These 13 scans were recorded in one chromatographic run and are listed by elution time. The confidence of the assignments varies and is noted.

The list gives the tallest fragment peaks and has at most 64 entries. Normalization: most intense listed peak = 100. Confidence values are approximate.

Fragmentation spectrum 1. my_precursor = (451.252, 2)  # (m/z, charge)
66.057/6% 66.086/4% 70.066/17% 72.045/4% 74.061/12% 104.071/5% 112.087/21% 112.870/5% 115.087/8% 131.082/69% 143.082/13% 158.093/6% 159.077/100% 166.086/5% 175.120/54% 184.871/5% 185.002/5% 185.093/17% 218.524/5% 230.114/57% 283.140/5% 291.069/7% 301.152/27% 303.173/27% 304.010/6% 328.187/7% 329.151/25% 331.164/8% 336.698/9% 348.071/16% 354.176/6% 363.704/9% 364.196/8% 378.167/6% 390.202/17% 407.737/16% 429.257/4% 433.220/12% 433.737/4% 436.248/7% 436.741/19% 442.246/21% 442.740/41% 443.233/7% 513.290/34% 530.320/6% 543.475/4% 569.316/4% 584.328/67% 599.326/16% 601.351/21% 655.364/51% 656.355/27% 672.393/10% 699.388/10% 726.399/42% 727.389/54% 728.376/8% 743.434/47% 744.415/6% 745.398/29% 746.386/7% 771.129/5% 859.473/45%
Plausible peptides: unidentified

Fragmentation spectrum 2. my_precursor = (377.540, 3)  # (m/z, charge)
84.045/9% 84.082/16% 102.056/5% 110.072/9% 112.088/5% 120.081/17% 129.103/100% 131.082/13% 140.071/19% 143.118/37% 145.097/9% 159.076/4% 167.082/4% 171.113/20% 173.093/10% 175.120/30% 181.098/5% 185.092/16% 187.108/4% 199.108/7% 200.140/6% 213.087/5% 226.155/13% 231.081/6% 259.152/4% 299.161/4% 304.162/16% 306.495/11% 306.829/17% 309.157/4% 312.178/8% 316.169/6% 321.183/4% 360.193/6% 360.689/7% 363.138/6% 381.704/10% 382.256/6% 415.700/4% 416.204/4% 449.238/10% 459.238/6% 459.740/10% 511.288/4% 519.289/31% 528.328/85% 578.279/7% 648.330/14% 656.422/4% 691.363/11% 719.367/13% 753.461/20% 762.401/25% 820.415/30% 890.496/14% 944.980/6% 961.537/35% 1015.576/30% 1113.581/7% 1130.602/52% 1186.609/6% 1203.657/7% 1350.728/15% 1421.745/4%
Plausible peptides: not identified
A peptide near this m/z would explain some peaks: AVAKALEHHR [z=3] - 171.113 = b2; 175.120 = y1; 312.178 = y2; 449.238 = y3; 578.279 = y4; 691.363 = y5; 762.401 = y6; 890.496 = y7; 961.537 = y8

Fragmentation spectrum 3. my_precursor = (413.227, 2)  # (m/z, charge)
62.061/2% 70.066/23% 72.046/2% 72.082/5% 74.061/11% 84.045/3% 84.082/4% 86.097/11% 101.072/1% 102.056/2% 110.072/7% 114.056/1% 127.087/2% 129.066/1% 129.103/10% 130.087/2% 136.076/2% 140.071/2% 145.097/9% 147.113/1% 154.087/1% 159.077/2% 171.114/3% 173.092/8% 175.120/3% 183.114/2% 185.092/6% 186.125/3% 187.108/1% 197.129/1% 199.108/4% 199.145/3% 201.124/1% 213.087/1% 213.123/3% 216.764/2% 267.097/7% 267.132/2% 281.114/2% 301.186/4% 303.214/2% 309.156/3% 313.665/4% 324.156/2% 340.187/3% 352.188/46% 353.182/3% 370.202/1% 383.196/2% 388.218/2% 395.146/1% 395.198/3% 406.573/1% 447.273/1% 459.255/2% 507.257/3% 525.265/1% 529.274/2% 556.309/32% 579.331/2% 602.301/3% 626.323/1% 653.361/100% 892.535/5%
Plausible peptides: no confident match

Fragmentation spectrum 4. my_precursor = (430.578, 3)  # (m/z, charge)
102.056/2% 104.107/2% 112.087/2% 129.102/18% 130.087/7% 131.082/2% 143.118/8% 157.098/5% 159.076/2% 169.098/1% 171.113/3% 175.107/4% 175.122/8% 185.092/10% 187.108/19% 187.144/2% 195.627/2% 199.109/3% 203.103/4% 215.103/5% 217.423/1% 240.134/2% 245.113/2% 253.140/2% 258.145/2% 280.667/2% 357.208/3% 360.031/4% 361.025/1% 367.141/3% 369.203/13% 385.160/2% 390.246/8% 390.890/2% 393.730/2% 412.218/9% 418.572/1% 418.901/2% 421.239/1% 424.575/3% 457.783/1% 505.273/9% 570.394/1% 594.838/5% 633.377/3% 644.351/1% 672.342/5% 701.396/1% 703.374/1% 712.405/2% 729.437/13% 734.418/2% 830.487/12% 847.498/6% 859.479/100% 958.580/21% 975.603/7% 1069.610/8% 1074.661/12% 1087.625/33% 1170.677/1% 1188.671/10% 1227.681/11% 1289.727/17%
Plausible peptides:
1. TTEKTPSLTRR 95%
Share of listed intensity explained: 34%
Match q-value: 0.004
Marked peaks: 1087.625 = y9; 958.580 = y8; 1289.727 = parent; 729.437 = y6; 830.487 = y7; 1188.671 = y10; 185.092 = b2-18; 1069.610 = y9-18; 175.122 = y1; 594.838 = y10^2; 203.103 = b2; 175.107 = a2; 424.575 = parent-18^3; 112.087 = immonium R-17; 712.405 = y6-17; 102.056 = immonium E

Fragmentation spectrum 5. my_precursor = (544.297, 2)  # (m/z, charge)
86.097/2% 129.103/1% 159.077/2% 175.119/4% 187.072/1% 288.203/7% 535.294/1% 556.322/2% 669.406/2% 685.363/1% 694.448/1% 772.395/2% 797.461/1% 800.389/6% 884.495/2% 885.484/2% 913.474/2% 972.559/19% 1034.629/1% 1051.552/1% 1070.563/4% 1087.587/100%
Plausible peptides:
1. DVKGDRELR 70%
Marked peaks: 1087.587 = parent; 972.559 = y8; 288.203 = y2; 800.389 = b7; 175.119 = y1; 772.395 = a7; 86.097 = immonium L/I; 556.322 = y4-17; 913.474 = b8; 885.484 = a8; 535.294 = parent-18^2

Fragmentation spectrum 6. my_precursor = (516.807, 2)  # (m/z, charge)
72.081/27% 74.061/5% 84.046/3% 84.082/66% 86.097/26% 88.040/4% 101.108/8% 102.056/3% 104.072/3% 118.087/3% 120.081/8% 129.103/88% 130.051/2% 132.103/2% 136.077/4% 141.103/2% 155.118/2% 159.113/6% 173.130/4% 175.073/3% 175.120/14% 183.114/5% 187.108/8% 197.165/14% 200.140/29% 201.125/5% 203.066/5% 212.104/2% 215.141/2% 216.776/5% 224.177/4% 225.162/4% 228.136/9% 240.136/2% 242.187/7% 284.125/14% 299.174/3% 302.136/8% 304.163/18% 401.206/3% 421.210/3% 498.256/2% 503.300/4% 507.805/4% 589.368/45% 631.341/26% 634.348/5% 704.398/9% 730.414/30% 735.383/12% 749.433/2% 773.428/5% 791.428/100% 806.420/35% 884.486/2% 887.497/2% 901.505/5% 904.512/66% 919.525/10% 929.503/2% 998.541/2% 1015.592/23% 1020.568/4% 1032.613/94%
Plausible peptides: no confident match

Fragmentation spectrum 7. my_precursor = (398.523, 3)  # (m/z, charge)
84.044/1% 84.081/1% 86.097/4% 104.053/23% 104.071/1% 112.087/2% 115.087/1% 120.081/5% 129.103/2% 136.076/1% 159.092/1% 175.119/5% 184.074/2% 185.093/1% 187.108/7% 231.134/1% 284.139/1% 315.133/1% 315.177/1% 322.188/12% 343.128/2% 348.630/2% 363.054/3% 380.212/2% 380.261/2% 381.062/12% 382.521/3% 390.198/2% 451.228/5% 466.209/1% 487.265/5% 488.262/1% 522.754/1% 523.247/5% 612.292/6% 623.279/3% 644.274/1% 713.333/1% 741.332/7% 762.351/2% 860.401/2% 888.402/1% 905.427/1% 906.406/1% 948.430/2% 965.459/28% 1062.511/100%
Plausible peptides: unknown

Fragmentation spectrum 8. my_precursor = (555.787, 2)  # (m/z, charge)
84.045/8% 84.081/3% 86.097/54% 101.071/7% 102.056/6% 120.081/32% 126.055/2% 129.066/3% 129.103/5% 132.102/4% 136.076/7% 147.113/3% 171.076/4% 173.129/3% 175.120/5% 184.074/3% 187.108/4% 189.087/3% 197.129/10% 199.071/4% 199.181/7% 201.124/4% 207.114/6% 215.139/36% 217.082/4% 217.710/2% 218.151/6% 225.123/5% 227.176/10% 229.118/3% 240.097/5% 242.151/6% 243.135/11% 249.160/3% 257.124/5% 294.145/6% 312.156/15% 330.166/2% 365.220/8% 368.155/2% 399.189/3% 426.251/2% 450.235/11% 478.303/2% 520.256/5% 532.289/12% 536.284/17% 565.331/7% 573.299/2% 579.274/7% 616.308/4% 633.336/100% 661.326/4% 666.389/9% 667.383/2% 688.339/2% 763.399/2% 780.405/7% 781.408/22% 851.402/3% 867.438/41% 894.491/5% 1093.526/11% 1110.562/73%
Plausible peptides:
1. ESLDTSLFAK 99%
Share of listed intensity explained: 41%
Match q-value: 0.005
Marked peaks: 1110.562 = parent; 86.097 = immonium L/I; 120.081 = immonium F; 781.408 = y7; 312.156 = b3-18; 666.389 = y6; 84.045 = immonium E-18; 365.220 = y3; 565.331 = y5; 102.056 = a1; 218.151 = y2; 129.103 = y1-18; 894.491 = y8; 199.071 = b2-18; 217.082 = b2; 201.124 = y2-17; 189.087 = a2; 84.081 = immonium K-17; 147.113 = y1; 330.166 = b3; 478.303 = y4; 763.399 = y7-18

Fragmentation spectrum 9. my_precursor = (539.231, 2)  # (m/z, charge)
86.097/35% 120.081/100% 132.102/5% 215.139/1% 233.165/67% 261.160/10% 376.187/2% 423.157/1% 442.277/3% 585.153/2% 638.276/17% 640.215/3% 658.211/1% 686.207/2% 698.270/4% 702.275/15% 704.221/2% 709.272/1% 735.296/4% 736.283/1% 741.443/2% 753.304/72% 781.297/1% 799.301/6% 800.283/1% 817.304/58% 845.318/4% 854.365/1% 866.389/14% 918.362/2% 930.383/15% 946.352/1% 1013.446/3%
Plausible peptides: not identified

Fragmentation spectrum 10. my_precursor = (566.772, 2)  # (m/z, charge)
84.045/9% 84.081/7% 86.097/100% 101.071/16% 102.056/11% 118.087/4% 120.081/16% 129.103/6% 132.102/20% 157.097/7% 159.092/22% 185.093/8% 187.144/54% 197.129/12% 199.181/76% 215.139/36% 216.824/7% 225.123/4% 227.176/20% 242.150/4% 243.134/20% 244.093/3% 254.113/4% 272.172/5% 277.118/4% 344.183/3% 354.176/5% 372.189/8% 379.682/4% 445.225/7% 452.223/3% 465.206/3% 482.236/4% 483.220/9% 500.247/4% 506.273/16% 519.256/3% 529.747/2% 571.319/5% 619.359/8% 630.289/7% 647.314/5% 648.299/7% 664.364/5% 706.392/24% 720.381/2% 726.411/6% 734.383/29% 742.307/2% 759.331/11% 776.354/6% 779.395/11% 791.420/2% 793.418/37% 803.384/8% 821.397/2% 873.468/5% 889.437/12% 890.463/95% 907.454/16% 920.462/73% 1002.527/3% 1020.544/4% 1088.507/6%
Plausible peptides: unknown
A peptide near this m/z would explain some peaks: LLQDKQFEL [z=2] - 132.102 = y1; 227.176 = b2; 664.364 = y5; 726.411 = b6; 779.395 = y6; 907.454 = y7; 1002.527 = b8

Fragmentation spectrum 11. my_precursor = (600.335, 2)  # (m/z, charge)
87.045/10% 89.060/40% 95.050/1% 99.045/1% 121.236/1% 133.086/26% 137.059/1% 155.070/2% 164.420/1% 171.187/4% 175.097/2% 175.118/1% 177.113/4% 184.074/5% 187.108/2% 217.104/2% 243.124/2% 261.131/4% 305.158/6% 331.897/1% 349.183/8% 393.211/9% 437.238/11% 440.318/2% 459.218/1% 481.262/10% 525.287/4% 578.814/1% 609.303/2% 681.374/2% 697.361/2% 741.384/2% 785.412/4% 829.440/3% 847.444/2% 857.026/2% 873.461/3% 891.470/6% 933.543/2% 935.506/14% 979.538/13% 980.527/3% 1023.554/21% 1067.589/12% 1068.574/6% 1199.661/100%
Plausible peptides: not identified

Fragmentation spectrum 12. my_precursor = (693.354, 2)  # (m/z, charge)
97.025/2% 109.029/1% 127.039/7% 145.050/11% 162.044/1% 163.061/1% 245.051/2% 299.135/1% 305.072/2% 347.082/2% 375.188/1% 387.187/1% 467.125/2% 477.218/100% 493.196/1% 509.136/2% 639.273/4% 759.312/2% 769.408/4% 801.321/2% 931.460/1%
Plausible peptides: unassigned

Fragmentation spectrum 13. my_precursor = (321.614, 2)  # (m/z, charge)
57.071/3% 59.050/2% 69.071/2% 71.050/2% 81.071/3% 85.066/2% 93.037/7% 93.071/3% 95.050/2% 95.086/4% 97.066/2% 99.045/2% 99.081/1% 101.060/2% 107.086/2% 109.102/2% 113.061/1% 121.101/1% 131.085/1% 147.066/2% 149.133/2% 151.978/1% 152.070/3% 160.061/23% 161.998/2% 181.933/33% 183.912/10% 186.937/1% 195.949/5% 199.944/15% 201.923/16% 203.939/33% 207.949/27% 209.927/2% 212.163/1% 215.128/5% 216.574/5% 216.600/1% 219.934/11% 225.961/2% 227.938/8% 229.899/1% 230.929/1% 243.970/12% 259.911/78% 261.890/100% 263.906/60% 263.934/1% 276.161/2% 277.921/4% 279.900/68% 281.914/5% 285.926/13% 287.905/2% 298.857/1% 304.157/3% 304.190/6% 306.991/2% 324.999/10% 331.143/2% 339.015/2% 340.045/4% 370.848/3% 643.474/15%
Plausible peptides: not identified

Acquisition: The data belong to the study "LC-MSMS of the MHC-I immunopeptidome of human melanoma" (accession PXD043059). Origin (species): Homo sapiens. Sample details: extract: MHC class I immunoprecipitated peptides. The experiment did not involve protease digestion of the sample. Spectra were acquired on orbitrap.